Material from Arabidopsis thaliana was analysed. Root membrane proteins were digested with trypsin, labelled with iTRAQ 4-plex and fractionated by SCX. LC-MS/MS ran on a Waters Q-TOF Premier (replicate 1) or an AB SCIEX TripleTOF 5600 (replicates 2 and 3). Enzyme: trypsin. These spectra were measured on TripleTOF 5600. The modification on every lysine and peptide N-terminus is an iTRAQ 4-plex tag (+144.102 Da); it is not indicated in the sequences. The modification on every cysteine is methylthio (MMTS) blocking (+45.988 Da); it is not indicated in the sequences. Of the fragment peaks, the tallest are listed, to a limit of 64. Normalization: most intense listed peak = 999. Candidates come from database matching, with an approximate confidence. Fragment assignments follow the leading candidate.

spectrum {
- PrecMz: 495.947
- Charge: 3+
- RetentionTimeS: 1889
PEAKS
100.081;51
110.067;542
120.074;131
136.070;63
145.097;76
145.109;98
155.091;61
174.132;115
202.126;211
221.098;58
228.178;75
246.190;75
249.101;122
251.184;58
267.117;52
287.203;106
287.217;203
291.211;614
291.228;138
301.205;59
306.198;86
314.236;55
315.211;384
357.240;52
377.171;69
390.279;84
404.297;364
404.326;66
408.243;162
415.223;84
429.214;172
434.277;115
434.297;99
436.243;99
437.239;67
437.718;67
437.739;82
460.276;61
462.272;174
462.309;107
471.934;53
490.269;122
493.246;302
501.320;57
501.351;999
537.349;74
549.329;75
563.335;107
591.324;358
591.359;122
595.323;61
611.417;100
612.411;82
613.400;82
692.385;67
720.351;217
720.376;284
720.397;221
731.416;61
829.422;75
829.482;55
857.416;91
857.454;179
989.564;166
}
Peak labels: 291.211 y1 +K | 404.297 y2 +L | 501.351 y3 +P | 251.184 y3^2 | 315.211 b2 +GL | 591.324 b4 +FE | 720.376 b5 +E | 857.416 b6 +H | 429.214 b6^2 | 493.246 b7^2 +Q | 287.217 a2 | 490.269 prec-17^3 | 145.109 whole tag
Candidates:
* GLFEEHQPLK (confidence 0.99)
Formula: C63[13C]6H108N16[15N]2O18
Monoisotopic mass: 1484.8231 Da
Matched intensity: 43%
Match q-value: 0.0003
Order taken from the database: G1-L2, F3-E4